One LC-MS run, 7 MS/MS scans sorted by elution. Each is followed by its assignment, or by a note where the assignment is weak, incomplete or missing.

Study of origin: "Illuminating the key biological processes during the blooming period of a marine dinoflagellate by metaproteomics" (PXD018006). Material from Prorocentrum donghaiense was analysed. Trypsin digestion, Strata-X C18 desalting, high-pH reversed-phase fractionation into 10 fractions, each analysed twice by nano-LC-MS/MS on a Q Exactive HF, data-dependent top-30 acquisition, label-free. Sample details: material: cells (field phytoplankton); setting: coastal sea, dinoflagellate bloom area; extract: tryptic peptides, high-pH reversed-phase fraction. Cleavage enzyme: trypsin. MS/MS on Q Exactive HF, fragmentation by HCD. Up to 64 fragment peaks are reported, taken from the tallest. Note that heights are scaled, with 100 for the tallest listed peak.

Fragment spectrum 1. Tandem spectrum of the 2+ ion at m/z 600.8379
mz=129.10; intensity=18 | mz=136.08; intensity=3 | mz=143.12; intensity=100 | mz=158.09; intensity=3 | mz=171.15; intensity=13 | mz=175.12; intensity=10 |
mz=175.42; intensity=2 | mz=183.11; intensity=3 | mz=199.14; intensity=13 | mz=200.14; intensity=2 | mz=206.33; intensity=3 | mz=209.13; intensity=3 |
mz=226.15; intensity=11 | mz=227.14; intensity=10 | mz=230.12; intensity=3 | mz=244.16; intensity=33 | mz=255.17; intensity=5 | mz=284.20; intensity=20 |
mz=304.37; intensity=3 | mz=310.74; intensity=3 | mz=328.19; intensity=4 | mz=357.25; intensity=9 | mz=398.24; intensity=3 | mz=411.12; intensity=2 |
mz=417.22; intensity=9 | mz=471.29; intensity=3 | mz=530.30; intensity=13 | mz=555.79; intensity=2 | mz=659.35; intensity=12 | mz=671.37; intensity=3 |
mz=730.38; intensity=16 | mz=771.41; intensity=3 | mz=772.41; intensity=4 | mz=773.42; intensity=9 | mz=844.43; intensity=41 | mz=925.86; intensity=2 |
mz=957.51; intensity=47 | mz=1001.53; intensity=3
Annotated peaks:
| m/z | ion |
|---|---|
| 158.09 | y1-NH3 |
| 175.12 | y1 |
| 226.15 | b2-H2O |
| 227.14 | b2-NH3 |
| 244.16 | b2 |
| 357.25 | b3 |
| 417.22 | y4 |
| 471.29 | b4 |
| 530.30 | y5 |
| 659.35 | y6 |
| 671.37 | b6 |
| 730.38 | y7 |
| 844.43 | y8 |
| 957.51 | y9 |
Candidate peptides:
- TK[Methyl]LNAELANGR: 0.45
- TK[Methyl]LNAEIANGR: 0.40

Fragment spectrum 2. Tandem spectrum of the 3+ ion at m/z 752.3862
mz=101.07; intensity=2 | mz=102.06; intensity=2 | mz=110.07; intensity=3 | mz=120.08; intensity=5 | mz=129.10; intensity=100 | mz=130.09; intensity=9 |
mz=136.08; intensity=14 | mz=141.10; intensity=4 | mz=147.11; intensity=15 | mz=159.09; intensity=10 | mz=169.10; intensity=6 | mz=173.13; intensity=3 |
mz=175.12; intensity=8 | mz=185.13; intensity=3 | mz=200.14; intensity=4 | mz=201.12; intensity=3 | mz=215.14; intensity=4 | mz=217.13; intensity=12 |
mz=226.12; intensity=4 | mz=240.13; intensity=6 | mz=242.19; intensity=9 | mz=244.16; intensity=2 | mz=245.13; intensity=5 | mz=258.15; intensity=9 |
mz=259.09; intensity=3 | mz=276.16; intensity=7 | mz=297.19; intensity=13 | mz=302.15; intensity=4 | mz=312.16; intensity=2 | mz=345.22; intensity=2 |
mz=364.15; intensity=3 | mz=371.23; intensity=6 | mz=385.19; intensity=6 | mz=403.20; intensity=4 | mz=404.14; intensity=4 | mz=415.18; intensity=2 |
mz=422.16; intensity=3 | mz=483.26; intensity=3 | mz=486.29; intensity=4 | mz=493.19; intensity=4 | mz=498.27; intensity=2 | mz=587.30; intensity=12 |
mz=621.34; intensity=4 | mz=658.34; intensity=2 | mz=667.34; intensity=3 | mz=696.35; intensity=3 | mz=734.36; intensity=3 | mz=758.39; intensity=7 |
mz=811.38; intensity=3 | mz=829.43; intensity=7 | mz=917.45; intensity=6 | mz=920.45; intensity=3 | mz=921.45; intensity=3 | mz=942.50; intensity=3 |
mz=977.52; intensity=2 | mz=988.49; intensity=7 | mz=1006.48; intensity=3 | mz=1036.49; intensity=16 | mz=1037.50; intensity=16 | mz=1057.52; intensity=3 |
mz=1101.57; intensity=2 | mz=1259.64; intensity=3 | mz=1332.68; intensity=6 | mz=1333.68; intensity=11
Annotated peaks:
| m/z | ion |
|---|---|
| 101.07 | imm(Q) |
| 102.06 | imm(E) |
| 129.10 | y1-H2O |
| 130.09 | y1-NH3 |
| 136.08 | imm(Y) |
| 147.11 | y1 |
| 159.09 | imm(W) |
| 242.19 | b2 |
| 258.15 | y2-H2O |
| 276.16 | y2 |
| 297.19 | int. PAK |
| 364.15 | int. EYA |
| 371.23 | b3 |
| 404.14 | int. EEY-H2O |
| 422.16 | int. EEY |
| 493.19 | int. EEYA |
| 696.35 | y6 |
| 734.36 | b6 |
| 811.38 | y7 |
| 920.45 | b7 |
| 921.45 | b7 M+1 |
| 1036.49 | y9 |
| 1037.50 | y9 M+1 |
| 1332.68 | y12 |
| 1333.68 | y12 M+1 |
Candidate peptides:
- LKEEYAWPAKPQDSYGLEK via the M+3 peak: 0.99
Molecular formula: C104H154N24O32

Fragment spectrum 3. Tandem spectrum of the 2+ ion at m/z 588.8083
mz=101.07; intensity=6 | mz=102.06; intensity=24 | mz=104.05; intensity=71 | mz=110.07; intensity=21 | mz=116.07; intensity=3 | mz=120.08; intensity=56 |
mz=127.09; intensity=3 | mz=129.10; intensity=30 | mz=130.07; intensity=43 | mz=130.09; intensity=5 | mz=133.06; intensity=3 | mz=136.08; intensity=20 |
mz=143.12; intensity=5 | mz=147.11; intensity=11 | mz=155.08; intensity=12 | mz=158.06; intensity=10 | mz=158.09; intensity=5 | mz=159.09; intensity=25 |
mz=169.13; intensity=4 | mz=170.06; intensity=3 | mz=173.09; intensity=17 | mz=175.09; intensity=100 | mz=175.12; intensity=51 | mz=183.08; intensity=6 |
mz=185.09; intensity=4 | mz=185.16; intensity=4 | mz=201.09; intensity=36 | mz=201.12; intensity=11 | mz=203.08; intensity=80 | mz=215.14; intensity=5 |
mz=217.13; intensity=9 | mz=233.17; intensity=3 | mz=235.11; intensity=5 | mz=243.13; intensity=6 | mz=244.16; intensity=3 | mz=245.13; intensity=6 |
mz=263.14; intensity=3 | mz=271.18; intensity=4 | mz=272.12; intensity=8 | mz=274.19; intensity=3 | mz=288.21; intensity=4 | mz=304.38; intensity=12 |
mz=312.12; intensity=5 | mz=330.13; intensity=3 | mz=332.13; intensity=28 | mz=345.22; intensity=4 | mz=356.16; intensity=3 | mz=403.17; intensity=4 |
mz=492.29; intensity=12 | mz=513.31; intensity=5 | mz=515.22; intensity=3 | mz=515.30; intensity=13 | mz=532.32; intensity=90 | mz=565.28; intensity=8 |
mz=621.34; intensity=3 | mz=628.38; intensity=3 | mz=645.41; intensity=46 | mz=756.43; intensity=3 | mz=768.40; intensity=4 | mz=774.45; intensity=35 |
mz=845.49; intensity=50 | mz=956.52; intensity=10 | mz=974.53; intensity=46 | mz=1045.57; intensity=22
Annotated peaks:
| m/z | ion |
|---|---|
| 102.06 | imm(E) |
| 104.05 | imm(M) |
| 120.08 | imm(F) |
| 158.09 | y1-NH3 |
| 173.09 | int. AE-CO |
| 175.09 | a2 |
| 175.12 | y1 |
| 183.08 | int. AE-H2O |
| 201.09 | int. AE |
| 203.08 | b2 |
| 215.14 | int. EL-CO |
| 217.13 | int. PF-CO |
| 243.13 | int. EL |
| 245.13 | int. PF |
| 271.18 | y2-NH3 |
| 272.12 | int. AEA |
| 288.21 | y2 |
| 312.12 | int. EAE-H2O |
| 330.13 | int. EAE |
| 332.13 | b3 |
| 403.17 | b4 |
| 515.30 | y4-NH3 |
| 532.32 | y4 |
| 628.38 | y5-NH3 |
| 645.41 | y5 |
| 756.43 | y6-H2O |
| 774.45 | y6 |
| 845.49 | y7 |
| 956.52 | y8-H2O |
| 974.53 | y8 |
| 1045.57 | y9 |
Candidate peptides:
- MAEAELPFLR: 0.99
Molecular formula: C53H85N13O15S
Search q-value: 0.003

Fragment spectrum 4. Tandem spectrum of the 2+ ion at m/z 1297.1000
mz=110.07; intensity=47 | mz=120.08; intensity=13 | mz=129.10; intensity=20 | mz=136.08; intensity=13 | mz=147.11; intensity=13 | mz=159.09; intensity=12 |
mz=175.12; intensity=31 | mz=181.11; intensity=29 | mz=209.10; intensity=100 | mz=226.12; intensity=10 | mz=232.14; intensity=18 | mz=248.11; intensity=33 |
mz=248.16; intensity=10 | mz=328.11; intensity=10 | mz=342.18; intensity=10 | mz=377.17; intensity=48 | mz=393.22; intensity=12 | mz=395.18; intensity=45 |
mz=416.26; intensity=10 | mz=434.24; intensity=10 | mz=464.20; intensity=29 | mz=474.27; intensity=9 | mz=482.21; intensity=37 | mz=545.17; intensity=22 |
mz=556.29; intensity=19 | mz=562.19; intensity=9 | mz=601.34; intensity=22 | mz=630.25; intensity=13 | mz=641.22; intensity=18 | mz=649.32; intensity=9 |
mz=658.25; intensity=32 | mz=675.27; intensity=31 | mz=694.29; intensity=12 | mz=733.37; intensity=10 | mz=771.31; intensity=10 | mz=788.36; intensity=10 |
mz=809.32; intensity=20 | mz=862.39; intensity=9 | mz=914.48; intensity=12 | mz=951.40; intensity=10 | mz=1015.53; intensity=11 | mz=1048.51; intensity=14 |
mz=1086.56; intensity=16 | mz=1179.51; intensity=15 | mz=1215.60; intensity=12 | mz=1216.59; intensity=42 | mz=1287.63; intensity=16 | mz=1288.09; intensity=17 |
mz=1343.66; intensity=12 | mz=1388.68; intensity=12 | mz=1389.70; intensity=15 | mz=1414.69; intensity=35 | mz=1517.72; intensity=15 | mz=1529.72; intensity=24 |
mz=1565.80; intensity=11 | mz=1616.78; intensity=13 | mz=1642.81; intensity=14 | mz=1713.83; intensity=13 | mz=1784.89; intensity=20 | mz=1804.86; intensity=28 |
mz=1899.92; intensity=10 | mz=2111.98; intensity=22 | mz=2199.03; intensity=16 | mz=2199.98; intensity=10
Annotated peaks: no assignments
Candidate peptides: unidentified

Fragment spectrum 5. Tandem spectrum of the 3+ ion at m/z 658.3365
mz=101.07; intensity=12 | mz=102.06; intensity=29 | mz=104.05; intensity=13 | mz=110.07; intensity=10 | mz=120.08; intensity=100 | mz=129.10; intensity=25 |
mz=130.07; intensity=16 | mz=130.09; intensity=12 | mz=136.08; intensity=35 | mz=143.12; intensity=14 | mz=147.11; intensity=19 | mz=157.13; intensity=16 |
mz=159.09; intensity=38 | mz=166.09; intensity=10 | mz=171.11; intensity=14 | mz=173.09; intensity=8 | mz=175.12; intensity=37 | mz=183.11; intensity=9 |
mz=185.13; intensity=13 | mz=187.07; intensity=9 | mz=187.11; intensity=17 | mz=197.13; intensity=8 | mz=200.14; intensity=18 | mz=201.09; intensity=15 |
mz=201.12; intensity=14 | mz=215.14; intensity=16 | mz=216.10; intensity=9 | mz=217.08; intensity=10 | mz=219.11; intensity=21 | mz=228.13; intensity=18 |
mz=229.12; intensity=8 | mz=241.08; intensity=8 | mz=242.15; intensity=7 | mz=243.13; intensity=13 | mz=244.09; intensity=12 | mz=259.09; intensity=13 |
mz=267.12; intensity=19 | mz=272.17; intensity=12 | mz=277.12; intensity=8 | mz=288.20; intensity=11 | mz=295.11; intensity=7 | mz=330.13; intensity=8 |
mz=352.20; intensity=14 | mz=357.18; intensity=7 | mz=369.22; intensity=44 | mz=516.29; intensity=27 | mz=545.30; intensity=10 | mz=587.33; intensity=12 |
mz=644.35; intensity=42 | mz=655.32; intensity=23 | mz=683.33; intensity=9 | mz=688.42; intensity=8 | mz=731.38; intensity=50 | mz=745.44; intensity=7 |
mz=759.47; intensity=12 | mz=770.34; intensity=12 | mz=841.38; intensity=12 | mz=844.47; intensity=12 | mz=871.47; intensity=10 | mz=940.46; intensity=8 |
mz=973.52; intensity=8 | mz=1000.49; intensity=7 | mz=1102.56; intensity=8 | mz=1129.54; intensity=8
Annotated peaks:
| m/z | ion |
|---|---|
| 101.07 | imm(Q) |
| 102.06 | imm(E) |
| 120.08 | imm(F) |
| 175.12 | y1 |
| 216.10 | int. SGA |
| 217.08 | b2 |
| 228.13 | int. GLG |
| 272.17 | y2 |
| 352.20 | y3-NH3 |
| 369.22 | y3 |
| 516.29 | y4 |
| 587.33 | y5 |
| 644.35 | y6 |
| 683.33 | b7-H2O |
| 731.38 | y7 |
| 844.47 | y8 |
| 973.52 | y9 |
| 1000.49 | b10 |
| 1102.56 | y10 |
| 1129.54 | b11 |
Candidate peptides:
- TN[Deamidated]QSVGLGIEELSGAFPPR: 0.65
- TNQ[Deamidated]SVGLGIEELSGAFPPR: 0.25

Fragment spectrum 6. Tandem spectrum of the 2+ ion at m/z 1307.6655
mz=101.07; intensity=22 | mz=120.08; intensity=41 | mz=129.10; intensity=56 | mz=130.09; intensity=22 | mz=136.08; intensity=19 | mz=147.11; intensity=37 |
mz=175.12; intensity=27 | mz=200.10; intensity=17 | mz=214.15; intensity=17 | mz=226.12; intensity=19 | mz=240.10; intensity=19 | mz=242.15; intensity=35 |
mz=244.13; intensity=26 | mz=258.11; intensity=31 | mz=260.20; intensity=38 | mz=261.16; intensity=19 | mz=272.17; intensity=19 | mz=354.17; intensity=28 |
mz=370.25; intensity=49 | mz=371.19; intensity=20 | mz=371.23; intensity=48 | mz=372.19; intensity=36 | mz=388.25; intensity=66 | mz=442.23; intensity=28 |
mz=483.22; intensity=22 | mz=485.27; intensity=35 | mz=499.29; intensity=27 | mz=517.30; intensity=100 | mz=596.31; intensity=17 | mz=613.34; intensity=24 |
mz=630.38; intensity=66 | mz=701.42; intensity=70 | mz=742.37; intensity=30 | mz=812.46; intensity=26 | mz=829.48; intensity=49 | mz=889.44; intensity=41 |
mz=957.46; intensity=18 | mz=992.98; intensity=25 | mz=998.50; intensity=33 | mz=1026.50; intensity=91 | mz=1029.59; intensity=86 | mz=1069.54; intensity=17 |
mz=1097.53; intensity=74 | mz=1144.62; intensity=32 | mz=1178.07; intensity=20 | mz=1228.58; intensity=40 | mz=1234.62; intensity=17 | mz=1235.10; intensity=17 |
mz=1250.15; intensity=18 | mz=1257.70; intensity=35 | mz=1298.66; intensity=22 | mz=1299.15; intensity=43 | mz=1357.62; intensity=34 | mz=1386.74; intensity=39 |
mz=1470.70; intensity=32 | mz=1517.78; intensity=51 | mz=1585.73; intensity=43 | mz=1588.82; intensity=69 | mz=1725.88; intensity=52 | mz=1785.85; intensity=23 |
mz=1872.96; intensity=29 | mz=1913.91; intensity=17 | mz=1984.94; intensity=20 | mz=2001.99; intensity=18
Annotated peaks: no assignments
Candidate peptides: no reliable match

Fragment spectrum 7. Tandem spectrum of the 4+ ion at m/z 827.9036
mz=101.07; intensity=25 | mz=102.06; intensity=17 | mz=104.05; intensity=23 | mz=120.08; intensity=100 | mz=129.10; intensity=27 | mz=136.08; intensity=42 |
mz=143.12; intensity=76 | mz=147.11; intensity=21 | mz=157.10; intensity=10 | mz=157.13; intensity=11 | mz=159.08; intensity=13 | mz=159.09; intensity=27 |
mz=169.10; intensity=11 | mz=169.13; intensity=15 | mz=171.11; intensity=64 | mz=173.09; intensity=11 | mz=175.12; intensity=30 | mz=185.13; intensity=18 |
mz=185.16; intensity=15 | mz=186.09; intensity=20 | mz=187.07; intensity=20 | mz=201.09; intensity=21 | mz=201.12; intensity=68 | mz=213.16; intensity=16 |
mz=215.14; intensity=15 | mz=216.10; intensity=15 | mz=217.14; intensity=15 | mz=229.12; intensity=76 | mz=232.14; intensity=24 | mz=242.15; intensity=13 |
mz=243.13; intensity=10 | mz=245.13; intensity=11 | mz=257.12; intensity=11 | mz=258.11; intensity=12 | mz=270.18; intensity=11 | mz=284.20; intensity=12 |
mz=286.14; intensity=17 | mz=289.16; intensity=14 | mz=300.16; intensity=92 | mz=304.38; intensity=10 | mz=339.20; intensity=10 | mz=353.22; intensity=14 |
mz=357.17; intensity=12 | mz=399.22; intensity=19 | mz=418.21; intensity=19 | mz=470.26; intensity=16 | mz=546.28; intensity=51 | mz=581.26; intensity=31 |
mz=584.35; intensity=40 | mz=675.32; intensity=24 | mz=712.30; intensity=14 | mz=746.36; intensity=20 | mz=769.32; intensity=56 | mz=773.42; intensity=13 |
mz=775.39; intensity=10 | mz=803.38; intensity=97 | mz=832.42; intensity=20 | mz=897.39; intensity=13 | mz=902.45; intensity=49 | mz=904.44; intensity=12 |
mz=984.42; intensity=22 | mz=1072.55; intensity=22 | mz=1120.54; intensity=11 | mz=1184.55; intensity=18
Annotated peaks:
| m/z | ion |
|---|---|
| 101.07 | imm(Q) |
| 102.06 | imm(E) |
| 120.08 | imm(F) |
| 129.10 | int. VG-CO |
| 136.08 | imm(Y) |
| 143.12 | int. AV-CO |
| 157.10 | int. VG |
| 157.13 | int. LA-CO |
| 159.08 | int. EG-CO |
| 159.09 | imm(W) |
| 171.11 | int. AV |
| 173.09 | int. AE-CO |
| 175.12 | y1 |
| 185.13 | int. LA |
| 185.16 | int. LV-CO |
| 186.09 | int. GQ |
| 187.07 | int. EG |
| 201.09 | int. AE |
| 201.12 | a2 |
| 213.16 | int. LV |
| 229.12 | b2 |
| 232.14 | y2 |
| 242.15 | int. AVA |
| 245.13 | y4++ |
| 257.12 | int. AQG |
| 258.11 | int. GAE |
| 270.18 | int. GLV |
| 284.20 | int. LAV |
| 286.14 | int. GID |
| 300.16 | b3 |
| 357.17 | int. VGAE |
| 399.22 | b4 |
| 418.21 | y3 |
| 470.26 | b5 |
| 546.28 | y5 |
| 675.32 | y6 |
| 746.36 | y7 |
| 803.38 | y8 |
| 902.45 | y9 |
| 1072.55 | y11 |
Candidate peptides:
- DLAVAYEDSGIDLLDNGQFAQGLVGAEGAWGR via the M+1 peak: 0.75
- DLAVAYEDSGIDLLDN[Deamidated]GQFAQGLVGAEGAWGR: 0.10